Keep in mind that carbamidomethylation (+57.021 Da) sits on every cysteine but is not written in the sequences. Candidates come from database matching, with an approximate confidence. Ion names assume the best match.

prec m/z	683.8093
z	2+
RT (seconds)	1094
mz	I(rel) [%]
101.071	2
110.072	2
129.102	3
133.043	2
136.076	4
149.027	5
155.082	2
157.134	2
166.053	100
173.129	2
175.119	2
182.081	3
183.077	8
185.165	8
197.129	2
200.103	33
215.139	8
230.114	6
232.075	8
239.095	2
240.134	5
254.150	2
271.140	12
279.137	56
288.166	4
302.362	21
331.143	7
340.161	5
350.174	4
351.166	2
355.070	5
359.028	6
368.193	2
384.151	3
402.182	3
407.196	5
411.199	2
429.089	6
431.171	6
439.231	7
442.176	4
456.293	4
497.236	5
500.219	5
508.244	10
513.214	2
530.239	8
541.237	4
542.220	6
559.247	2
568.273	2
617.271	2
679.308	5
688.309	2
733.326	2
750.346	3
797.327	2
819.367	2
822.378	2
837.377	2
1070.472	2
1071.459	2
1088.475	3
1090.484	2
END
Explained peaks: 166.05 y1 +M[Oxidation]; 279.14 y2 +L; 350.17 y3 +A; 407.20 y4 +G; 508.24 y5 +T; 679.31 y7 +GN; 750.35 y8 +A; 837.38 y9 +S; 200.10 b2 +AQ; 271.14 b3 +A; 431.17 b4 +C; 530.24 b5 +V; 617.27 b6 +S; 688.31 b7 +A; 1088.48 b12; 215.14 y2-CH4SO; 733.33 y8-NH3; 819.37 y9-H2O; 183.08 b2-NH3; 513.21 b5-NH3; 1070.47 b12-H2O; 1071.46 b12-NH3; 230.11 int TGA; 232.08 int AC; 331.14 int ACV; 101.07 immonium Q; 133.04 immonium C(cam)
Proposed peptide: AQACVSAGNTGALM[Oxidation] [0.99]
Modifications: oxidation on M14 | Chemical formula: C53H91N17O21S2 | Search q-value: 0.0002 | Organism: Legionella pneumophila | Measured neutral mass: 1365.604 Da | Specificity: one end was not made by the enzyme | Stretches of unproven order: A1-Q2, G8-N9

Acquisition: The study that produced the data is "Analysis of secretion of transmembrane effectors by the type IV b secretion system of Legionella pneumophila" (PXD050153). The sample was sourced from Legionella pneumophila. Protease for the digest: trypsin. Instrument: Q Exactive (fragmentation by HCD).